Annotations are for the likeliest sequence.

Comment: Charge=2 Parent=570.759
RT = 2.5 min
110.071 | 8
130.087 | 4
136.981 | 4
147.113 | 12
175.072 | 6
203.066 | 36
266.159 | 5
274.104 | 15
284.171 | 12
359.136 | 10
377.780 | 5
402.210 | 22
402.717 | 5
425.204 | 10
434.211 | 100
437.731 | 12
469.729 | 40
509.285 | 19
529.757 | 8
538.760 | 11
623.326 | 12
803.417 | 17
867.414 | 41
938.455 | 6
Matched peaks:
147.113 y1
284.171 y2
509.285 y4
623.326 y5
867.414 y7
434.211 y7^2
938.455 y8
469.729 y8^2
203.066 b2
274.104 b3
130.087 y1-17
266.159 y2-18
803.417 y7-64
402.210 y7-64^2
437.731 y8-64^2
175.072 a2
538.760 p-64^2
359.136 int(PM(ox)N)
110.071 H immonium
Shortlist: {"SDAPM(ox)NPQHK": "secure"}
PTMs: oxidation on M5
Molecular formula: C46H73N15O17S
Calculated mass: 1139.5030 Da
Explained intensity: 92%
Cleavages seen: 6 of 9
Species: Scophthalmus maximus
Neutral mass: 1139.503 Da
Order not fixed by the main ion series: S1-D2, P4-M5, P7-Q8

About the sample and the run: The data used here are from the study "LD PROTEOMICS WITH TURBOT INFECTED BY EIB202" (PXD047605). The origin of the sample is Scophthalmus maximus. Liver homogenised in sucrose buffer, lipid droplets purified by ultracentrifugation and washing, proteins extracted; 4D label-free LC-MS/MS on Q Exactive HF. Sample details: material: liver lipid droplets; time: 48 hours post-injection; treatment: PBS injection (control). The peptides come from proteins digested with trypsin. MS/MS on Q Exactive HF, fragmentation by HCD.